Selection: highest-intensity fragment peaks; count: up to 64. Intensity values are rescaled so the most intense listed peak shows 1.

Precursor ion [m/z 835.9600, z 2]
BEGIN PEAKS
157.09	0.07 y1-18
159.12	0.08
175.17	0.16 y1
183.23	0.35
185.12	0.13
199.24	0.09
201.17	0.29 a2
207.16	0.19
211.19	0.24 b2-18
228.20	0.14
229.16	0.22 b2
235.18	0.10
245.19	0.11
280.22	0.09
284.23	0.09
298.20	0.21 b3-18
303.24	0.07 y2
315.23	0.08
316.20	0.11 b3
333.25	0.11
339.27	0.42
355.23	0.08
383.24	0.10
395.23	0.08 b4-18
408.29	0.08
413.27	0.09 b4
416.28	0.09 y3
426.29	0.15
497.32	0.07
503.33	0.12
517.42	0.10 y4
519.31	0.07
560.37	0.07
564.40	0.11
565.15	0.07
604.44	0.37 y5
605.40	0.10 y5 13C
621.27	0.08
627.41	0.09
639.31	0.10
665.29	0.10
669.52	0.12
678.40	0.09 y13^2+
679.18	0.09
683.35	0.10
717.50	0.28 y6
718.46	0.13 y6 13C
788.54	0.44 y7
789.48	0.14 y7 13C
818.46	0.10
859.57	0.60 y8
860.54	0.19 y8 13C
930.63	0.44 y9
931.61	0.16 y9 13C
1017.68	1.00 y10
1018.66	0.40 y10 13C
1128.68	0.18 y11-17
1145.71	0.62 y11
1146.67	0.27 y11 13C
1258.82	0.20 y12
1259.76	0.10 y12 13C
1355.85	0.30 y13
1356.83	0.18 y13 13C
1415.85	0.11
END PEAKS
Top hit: DLSPLQSAAALSTLQR (0.99)
PTMs: none | Molecular formula: C71H123N21O25 | Mass error: +3.3 ppm | Intensity explained: 68% | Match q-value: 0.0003 | Protein: DUF4460 domain-containing protein (Tb09.160.1280, Q38FQ8) | Residues: 216-231

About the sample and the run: Species sampled: Trypanosoma brucei. Sample details: strain: procyclic form 29-13; material: mitochondrial extract; extract: streptavidin pulldown of biotinylated proteins; genotype: RESC8-TurboID, RESC14 RNAi. Protein digestion was performed with trypsin. MS2 spectra: HCD, acquired on Orbitrap Fusion Lumos. Fragment masses are of low resolution, good to about 0.5 m/z.